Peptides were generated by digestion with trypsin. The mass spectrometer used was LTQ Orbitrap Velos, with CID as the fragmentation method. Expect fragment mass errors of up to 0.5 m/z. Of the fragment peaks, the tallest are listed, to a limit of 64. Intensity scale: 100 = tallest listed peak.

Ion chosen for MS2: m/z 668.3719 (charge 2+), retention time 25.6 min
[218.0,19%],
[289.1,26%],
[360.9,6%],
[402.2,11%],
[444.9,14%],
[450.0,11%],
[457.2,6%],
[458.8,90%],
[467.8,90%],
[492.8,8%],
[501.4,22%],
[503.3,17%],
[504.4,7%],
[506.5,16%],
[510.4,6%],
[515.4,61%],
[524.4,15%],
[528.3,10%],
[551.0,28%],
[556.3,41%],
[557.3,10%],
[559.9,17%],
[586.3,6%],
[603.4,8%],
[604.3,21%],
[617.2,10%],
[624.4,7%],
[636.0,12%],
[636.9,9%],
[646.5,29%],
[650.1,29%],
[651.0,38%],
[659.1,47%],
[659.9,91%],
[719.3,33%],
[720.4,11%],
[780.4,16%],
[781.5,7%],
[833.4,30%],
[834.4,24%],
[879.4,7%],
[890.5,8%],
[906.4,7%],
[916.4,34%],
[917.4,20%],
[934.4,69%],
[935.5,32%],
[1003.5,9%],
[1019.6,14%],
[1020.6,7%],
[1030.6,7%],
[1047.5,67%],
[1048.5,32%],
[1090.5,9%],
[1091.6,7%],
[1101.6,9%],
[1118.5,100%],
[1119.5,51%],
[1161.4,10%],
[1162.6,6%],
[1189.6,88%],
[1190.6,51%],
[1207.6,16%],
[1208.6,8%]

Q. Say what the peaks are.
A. 218.0 (y2), 289.1 (y3), 402.2 (y4), 457.2 (b4), 467.8 (b8 2+), 503.3 (y5), 504.4 (y5 isotope), 524.4 (b9 2+), 528.3 (a5), 556.3 (b5), 557.3 (b5 isotope), 559.9 (b10 2+), 617.2 (y6), 659.1 (parent-H2O 2+), 719.3 (b6), 720.4 (b6 isotope), 780.4 (y7), 781.5 (y7 isotope), 833.4 (b7), 879.4 (y8), 906.4 (a8), 916.4 (b8-H2O), 934.4 (b8), 935.5 (b8 isotope), 1030.6 (b9-NH3), 1047.5 (b9), 1048.5 (b9 isotope), 1090.5 (y10-H2O or a10), 1101.6 (b10-NH3), 1118.5 (b10), 1119.5 (b10 isotope), 1189.6 (b11), 1190.6 (b11 isotope)

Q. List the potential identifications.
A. RAQTVYNTLAAK (prob. 0.99)

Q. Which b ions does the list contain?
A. b4, b5, b6, b7, b8, b9, b10 and b11.